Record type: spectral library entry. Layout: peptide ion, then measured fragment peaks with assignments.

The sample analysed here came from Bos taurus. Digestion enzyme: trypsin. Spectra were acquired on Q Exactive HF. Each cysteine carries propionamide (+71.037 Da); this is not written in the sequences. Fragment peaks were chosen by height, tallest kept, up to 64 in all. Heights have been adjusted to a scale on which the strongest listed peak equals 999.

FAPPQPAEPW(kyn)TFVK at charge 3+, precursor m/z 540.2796
> 120.0808, 999 imm(F)
> 323.1711, 603 int. PPQ
> 781.4220, 556 y6
> 191.1178, 366 a2
> 136.0756, 340
> 173.1288, 304
> 129.1021, 301 y1-H2O
> 212.9687, 273
> 212.1389, 273
> 233.1649, 251
> 169.0974, 234
> 1078.5568, 224 y9
> 620.3054, 203 int. PPQPAE
> 491.2604, 200 y8++
> 143.1178, 199
> 147.1127, 192 y1
> 298.1392, 181 int. PAE
> 141.1025, 179
> 391.2153, 177 y6++
> 910.4475, 174
> 494.2984, 172 y4
> 130.0862, 170 y1-NH3
> 288.1346, 169
> 219.1129, 160 b2
> 701.3585, 160
> 201.1238, 139
> 653.3231, 133
> 171.1127, 133
> 175.1190, 127
> 261.1601, 122
> 226.1200, 112
> 684.3741, 101 y5
> 700.8657, 101 y12++
> 607.3226, 99
> 981.5114, 98 y8
> 892.4574, 97 y7-H2O
> 419.2283, 93
> 506.2552, 93
> 193.1156, 92
> 295.1758, 91
> 157.1335, 87
> 518.2350, 86
> 271.1422, 78
> 319.1018, 76
> 474.2555, 75
> 389.1806, 74 int. PW(kyn)T
> 204.1339, 74
> 305.1646, 73
> 200.1407, 73
> 537.7147, 70
> 686.8648, 70
> 877.4711, 70
> 482.2021, 68
> 235.3740, 67
> 249.1230, 67
> 115.0867, 66
> 763.4050, 65 y6-H2O
> 376.5836, 64
> 221.1268, 63
> 246.1813, 63 y2
> 649.3362, 62
> 635.3191, 61 int. PW(kyn)TFV
> 215.1397, 60
> 228.1346, 60
Match confidence: 90%